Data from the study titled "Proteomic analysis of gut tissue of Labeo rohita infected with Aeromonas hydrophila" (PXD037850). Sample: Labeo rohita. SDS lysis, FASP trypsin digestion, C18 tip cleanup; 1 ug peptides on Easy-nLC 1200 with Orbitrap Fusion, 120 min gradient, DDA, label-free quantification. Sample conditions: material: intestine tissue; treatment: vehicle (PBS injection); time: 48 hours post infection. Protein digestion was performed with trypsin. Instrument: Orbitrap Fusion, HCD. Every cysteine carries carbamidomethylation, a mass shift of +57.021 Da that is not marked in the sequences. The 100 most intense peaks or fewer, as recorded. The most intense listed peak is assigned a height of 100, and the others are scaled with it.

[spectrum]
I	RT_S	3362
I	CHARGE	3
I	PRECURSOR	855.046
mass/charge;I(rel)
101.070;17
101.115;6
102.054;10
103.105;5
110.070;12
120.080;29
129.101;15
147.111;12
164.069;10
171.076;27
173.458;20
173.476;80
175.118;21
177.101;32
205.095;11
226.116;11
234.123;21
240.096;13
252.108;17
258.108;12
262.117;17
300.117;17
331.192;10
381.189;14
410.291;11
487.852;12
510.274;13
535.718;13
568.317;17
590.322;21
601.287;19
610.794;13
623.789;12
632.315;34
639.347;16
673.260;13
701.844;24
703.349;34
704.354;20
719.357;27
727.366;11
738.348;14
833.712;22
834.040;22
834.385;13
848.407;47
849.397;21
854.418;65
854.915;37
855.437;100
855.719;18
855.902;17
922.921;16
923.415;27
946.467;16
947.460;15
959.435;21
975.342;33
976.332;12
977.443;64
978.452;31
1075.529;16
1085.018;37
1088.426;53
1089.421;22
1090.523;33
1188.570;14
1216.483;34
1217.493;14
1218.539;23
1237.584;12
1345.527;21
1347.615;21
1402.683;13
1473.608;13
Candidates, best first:
* [-17.0265]-QM[+15.9949]EDDRNSLQEQLEEESEAKR (99%)
Theoretical neutral mass: 2562.1140 Da
Intensity explained: 35%
Bonds covered: 10 of 20
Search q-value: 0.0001
Protein's organism: Labeo rohita
Stretches of unproven order: Q1-S8, S17-K20
Annotation: y8 (977.44), b9 (1088.43), y7 (848.41), b10 (1216.48), y9 (1090.52), b8 (975.34), y8 isotope (978.45), y6 (719.36), precursor-CH4SO^3 isotope (834.04), precursor-CH4SO^3 (833.71), b9 isotope (1089.42), y5 (590.32), b11 (1345.53), y8-H2O (959.44), y11 (1347.62), y1 (175.12), y10-NH3^2 (601.29), Imm-Q (101.07), y12^2 (738.35), b10 isotope (1217.49), b11^2 (673.26), b9-H2O^2 (535.72), Imm-E (102.05)